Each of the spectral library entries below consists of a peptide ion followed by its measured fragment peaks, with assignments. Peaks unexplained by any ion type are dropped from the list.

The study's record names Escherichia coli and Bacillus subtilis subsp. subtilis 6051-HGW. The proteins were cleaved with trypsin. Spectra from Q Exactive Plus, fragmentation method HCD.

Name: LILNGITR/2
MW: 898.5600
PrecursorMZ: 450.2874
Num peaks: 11
86.097 100 imm L/I
175.118 3 y1
199.180 76 a2
227.174 31 b2
259.138 3 y2-17
276.167 3 y2
285.156 2 internal LNG
446.271 5 y4
560.319 21 y5
656.368 4 y6-17
673.397 26 y6
Confidence in the match: near certain, 99%